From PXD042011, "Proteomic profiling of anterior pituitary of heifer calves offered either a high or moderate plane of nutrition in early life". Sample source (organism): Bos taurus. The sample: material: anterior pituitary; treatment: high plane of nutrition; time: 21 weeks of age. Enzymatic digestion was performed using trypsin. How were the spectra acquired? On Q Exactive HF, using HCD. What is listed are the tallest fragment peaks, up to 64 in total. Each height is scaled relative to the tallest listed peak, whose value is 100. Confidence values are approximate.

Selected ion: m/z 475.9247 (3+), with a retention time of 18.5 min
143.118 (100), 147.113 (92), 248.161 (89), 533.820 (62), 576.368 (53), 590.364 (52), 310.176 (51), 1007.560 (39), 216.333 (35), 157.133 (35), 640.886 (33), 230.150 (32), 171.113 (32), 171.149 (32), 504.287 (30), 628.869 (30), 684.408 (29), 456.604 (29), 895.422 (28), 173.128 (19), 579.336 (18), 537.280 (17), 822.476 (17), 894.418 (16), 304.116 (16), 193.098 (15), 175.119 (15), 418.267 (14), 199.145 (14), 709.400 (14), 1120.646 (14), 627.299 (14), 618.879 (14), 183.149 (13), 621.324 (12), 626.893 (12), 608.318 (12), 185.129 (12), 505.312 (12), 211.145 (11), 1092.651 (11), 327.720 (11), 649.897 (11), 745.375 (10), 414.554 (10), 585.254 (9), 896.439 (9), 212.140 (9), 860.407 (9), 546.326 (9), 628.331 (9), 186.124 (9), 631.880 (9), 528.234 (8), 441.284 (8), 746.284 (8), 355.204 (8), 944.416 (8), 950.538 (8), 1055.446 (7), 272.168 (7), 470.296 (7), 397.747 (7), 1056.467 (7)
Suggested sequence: AIPGKVDHATGFGR [very likely]
Modified residues: none
Molecular formula: C63H100N20O18
Calculated mass: 1424.7524 Da
Intensity explained: 10%
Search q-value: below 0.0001
Taxon: Bos taurus
Order not fixed by the main ion series: A1-I2, P3-V6, T10-G13
Explained peaks:
- y1 +R, 175.119
- y5, 537.280
- y6 +A, 608.318
- y7 +H, 745.375
- y8 +D, 860.407
- y12 2+, 621.324
- y12 3+, 414.554
- b2 +AI, 185.129
- a2, 157.133